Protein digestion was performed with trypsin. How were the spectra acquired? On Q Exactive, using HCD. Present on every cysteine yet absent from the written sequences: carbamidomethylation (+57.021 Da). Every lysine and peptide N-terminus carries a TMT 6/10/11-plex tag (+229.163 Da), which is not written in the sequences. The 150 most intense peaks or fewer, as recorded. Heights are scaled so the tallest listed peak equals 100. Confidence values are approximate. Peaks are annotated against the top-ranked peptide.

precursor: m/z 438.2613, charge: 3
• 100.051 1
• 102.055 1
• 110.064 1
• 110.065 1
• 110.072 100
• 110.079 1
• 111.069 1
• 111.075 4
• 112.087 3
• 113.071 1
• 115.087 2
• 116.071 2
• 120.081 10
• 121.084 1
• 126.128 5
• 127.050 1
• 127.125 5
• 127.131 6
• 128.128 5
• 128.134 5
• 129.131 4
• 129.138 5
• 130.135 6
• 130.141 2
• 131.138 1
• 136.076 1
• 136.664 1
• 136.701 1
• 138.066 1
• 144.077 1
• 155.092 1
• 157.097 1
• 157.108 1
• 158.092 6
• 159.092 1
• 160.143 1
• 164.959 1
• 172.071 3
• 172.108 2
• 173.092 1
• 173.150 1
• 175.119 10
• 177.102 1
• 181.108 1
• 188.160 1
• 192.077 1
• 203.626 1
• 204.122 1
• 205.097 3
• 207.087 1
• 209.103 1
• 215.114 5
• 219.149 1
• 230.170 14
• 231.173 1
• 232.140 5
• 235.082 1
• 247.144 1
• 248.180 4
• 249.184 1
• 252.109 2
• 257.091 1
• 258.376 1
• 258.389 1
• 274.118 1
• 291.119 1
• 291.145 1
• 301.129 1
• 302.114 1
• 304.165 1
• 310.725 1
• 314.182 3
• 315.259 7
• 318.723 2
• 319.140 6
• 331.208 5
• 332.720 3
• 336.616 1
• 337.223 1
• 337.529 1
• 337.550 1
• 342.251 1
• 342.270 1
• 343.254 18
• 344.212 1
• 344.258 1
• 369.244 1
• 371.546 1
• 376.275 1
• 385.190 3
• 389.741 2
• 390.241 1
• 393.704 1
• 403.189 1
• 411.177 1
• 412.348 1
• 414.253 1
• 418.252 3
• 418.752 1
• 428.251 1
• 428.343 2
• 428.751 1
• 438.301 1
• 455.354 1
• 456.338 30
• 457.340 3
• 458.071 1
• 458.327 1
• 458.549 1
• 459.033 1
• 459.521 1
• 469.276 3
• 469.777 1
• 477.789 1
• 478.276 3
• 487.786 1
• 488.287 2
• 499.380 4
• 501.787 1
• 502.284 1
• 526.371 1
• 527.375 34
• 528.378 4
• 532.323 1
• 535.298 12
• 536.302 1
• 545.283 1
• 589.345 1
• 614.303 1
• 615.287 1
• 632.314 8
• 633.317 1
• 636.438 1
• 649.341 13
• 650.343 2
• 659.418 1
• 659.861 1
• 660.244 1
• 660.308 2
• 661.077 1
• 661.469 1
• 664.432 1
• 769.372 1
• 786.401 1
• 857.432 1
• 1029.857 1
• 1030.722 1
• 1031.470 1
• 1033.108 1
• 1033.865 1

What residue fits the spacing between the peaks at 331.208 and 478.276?
Observed difference: 147.068. Matching residue: phenylalanine (F). Residue mass: 147.068.

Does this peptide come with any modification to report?
None.

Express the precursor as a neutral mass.
Taking the proton mass 1.00728 off the m/z and then multiplying by 3 gives 1311.762 Da.

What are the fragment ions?
175.119 y1 +R
232.140 y2 +G
331.208 y3 +V
478.276 y4 +F
535.298 y5 +G
649.341 y6 +N
786.401 y7 +H
393.704 y7^2
857.432 y8 +A
343.254 b1 +I
456.338 b2 +L
527.375 b3 +A
664.432 b4 +H
332.720 b4^2
389.741 b5^2 +N
418.252 b6^2 +G
157.108 y1-H2O
158.092 y1-NH3
215.114 y2-NH3
314.182 y3-NH3
632.314 y6-NH3
769.372 y7-NH3
385.190 y7-NH3^2
315.259 a1
428.343 a2
499.380 a3
636.438 a4
144.077 internal NG-CO
157.097 internal VG
172.071 internal NG
177.102 internal GF-CO
181.108 internal AH-CO
205.097 internal GF
209.103 internal AH
219.149 internal FV-CO
247.144 internal FV
252.109 internal HN
304.165 internal GFV
319.140 internal NGF
110.072 imm H
112.087 imm R-NH3
120.081 imm F
230.170 whole tag
126.128 reporter
127.125 reporter
127.131 reporter
128.128 reporter
128.134 reporter
129.131 reporter
129.138 reporter
130.135 reporter
130.141 reporter
131.138 reporter
111.075 imm H isotope
121.084 imm F isotope
231.173 whole tag isotope
344.258 b1 isotope
390.241 b5^2 isotope
418.752 b6^2 isotope
457.340 b2 isotope
528.378 b3 isotope
536.302 y5 isotope
633.317 y6-NH3 isotope
650.343 y6 isotope

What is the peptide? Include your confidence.
ILAHNGFVGR [secure, 99%]